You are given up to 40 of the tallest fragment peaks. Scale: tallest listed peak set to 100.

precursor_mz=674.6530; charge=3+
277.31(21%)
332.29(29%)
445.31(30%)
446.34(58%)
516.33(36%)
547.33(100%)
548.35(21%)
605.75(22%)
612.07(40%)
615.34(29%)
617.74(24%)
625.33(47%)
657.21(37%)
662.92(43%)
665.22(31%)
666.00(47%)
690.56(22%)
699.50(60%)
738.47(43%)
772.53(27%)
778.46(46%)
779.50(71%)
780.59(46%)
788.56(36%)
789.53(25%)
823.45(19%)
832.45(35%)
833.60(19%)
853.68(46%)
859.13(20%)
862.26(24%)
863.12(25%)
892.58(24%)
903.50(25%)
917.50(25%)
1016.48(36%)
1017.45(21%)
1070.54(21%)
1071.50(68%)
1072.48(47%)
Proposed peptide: GIQYYYGDADTDITSALR
Estimated probability: 90%
Formula: C89H132N22O32; Theoretical neutral mass: 2020.9378 Da; Share of listed intensity explained: 44%; Measured neutral mass: 2020.937 Da; Residues whose order the peaks leave open: G1-Q3, G7-A9, D10-I13, A16-R18
Assigned peaks: 445.31 = b4-NH3, 446.34 = y4, 516.33 = b9++, 547.33 = y5, 548.35 = y5 isotope, 615.34 = b11-H2O++, 617.74 = y12++, 625.33 = b5, 690.56 = y13-H2O++, 699.50 = y13++, 738.47 = b13++, 788.56 = b6 or b14++, 823.45 = b15-H2O++, 832.45 = b15++, 859.13 = b16-H2O++, 862.26 = y15++, 917.50 = y16-H2O++

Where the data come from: Species listed for the study: Bathymodiolus thermophilus and Bathymodiolus azoricus. Sample details: material: gill tissue. Digestion was done with trypsin. Fragments were measured at unit resolution, so match them within 0.5 m/z.